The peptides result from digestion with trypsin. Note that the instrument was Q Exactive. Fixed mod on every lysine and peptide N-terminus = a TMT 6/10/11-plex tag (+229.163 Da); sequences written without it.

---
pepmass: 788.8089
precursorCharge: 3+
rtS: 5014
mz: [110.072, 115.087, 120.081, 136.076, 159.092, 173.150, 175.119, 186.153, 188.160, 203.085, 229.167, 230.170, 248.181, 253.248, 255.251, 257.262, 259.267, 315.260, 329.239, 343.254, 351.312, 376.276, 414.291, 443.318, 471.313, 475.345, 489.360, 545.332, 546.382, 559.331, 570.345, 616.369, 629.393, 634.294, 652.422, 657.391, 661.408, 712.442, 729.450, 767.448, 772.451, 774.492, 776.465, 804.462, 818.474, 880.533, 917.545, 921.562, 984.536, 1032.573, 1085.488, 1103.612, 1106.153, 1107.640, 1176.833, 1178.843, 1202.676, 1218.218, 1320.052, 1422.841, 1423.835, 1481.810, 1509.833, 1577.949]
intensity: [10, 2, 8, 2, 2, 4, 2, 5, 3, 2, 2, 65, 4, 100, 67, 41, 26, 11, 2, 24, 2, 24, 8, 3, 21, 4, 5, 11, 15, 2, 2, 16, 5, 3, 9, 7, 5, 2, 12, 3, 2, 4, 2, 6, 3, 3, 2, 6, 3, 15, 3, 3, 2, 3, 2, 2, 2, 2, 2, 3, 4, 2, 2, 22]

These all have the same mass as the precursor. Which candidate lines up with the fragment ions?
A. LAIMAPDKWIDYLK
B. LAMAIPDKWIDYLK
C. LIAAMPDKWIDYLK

LAMAIPDKWIDYLK, candidate B. The number of matched b and y ions is 10 for A, 12 for B and 9 for C.

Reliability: confident
Identified fragments:
mz,ion
230.170,tag ion
376.276,y1+
343.254,b1+
616.369,b4+
729.450,b5+
545.332,b3+
315.260,a1+
652.422,y3+
414.291,b2+
489.360,y2+
767.448,y4+
984.536,internal PDKWID
880.533,y5+
818.474,y9++
712.442,y7++
136.076,Y immonium
772.451,internal DKWI
570.345,internal PDK
159.092,W immonium